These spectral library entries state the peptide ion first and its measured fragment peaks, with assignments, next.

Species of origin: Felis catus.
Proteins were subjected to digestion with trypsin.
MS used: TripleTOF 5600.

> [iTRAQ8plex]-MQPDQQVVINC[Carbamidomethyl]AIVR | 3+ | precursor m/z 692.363
BEGIN PEAKS
  101.0709;13% [Q immonium]
  145.1039;13%
  175.1177;30% [y1]
  185.1673;12%
  190.0533;23%
  201.1817;15%
  213.0876;13% [internal PD]
  216.0984;14%
  305.2124;18% [whole tag]
  341.1453;29% [internal QPD]
  346.1160;18% [internal NC[Carbamidomethyl]A]
  358.1717;12%
  436.2512;72% [b1]
  436.2775;13%
  458.3115;12% [y4]
  459.2063;12%
  469.2058;18% [internal QPDQ]
  536.3068;14% [a2]
  564.3081;100% [b2]
  564.3234;20%
  732.3767;39% [y6]
  732.4093;13%
  732.4251;13%
  776.3716;27%
  776.4027;11% [b4]
  845.4593;36% [y7]
  845.4831;25%
  904.4537;15% [b5]
  944.5349;71% [y8]
  949.5229;13%
  966.5076;11%
  966.5753;23%
  1032.4926;20% [b6]
  1032.5270;15%
  1043.5812;16%
  1043.6156;15% [y9]
  1079.5392;13%
  1181.6404;14%
  1181.6938;17%
  1280.7448;11%
END PEAKS
How sure: firm, 99%

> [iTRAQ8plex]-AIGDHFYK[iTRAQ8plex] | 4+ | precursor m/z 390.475
BEGIN PEAKS
  110.0701;61% [H immonium]
  130.0758;14%
  136.0777;14% [Y immonium]
  143.1036;13%
  145.1050;16%
  147.1115;10%
  149.0229;58%
  158.0833;10%
  159.1038;11%
  160.0929;11%
  162.0986;19%
  163.0985;14%
  167.0354;10%
  170.1151;11%
  188.1515;23%
  201.1843;42%
  203.1837;19%
  205.1915;23%
  219.1949;21%
  221.1922;16%
  225.0970;10%
  253.1035;9%
  292.1045;26%
  304.2306;13%
  305.2104;100%
  305.2144;24% [whole tag]
  310.1184;32%
  376.2484;35% [b1]
  396.2090;9%
  423.2048;10%
  430.2040;6%
  440.2777;10%
  451.3169;17% [y1]
  457.1861;6% [internal GDHF]
  521.2578;8%
  552.2825;4%
  614.3849;25% [y2]
  661.3735;11% [b4]
  761.4340;13%
  762.4555;6%
END PEAKS
How sure: firm, 98%

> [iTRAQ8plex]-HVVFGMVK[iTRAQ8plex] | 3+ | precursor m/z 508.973
BEGIN PEAKS
  104.0518;3% [M immonium]
  110.0702;22% [H immonium]
  139.0856;5%
  141.0917;5%
  143.1031;12%
  145.1033;10%
  147.1087;5%
  149.1154;4%
  153.1074;5%
  201.1817;18%
  203.1819;7%
  205.1895;6%
  207.6395;6%
  219.1934;13%
  221.1358;5%
  221.1930;5%
  221.6364;42% [b1^2]
  223.1994;5%
  257.1736;6%
  271.1707;22% [b2^2]
  304.1638;4% [internal VFG]
  305.2095;14% [whole tag]
  306.7079;5%
  320.7048;7% [b3^2]
  360.2507;6%
  414.2715;19% [a1]
  422.7497;6% [b5^2]
  441.2677;10%
  442.2673;100% [b1]
  450.3133;4%
  451.3148;37% [y1]
  513.3414;6% [a2]
  541.3337;20% [b2]
  550.3818;16% [y2]
  640.4069;5% [b3]
  681.4203;4% [y3]
  738.4460;16% [y4]
  844.4966;7% [b5]
  885.5057;11% [y5]
  984.5699;4% [y6]
END PEAKS
How sure: firm, 99%

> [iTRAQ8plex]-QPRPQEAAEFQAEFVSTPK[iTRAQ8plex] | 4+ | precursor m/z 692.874
BEGIN PEAKS
  110.0701;9%
  149.1162;12%
  201.0875;10% [internal EA]
  201.1841;33%
  203.1823;19%
  205.1911;17%
  219.1965;15%
  276.1330;13% [internal FQ]
  323.2230;11%
  404.2666;10%
  433.2648;36% [b1]
  451.3039;22%
  451.3218;30% [y1]
  548.3732;99% [y2]
  548.3826;14%
  590.3420;11%
  729.8696;17%
  729.8977;11% [b10^2]
  730.3846;13%
  736.4290;14%
  736.4487;14% [y4]
  829.4434;9% [b12^2]
  851.4348;11%
  878.4610;12%
  879.4504;11%
  893.9550;9% [b13^2]
  1040.5732;14% [b6]
  1111.6078;23% [b7]
  1182.6561;31% [b8]
  1283.6958;19%
  1283.7017;13% [a9]
  1311.6978;100% [b9]
  1311.7024;12%
  1312.7565;12%
  1430.7554;10%
  1475.7692;9%
  1558.8209;15% [a11]
  1586.7754;12%
  1586.8134;36% [b11]
  1657.8285;15% [b12]
END PEAKS
How sure: firm, 99%

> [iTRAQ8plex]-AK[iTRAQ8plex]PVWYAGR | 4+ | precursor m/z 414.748
BEGIN PEAKS
  110.0723;44%
  132.0779;20%
  136.0755;41% [Y immonium]
  139.0865;27%
  141.0933;34%
  143.1064;39%
  147.1088;26%
  149.1198;24%
  153.1076;100%
  158.0813;20%
  159.0902;84% [W immonium]
  159.1043;24%
  160.0885;27%
  161.1080;20%
  162.0992;22%
  163.0973;38%
  169.1338;34%
  170.0575;26%
  175.1199;50% [y1]
  188.1527;22%
  201.1837;63%
  203.1824;49%
  205.1883;36%
  215.1155;20% [y2-NH3]
  219.1946;32%
  221.1935;29%
  223.1996;28%
  286.1515;26% [y3-NH3]
  289.1933;22%
  303.1736;36% [y3]
  304.2235;27%
  305.2094;48%
  322.1580;21%
  323.2250;39%
  376.2490;65% [b1]
  390.7775;22%
  451.3209;31%
  466.2455;32% [y4]
  652.3065;43%
  991.5699;25%
END PEAKS
How sure: firm, 99%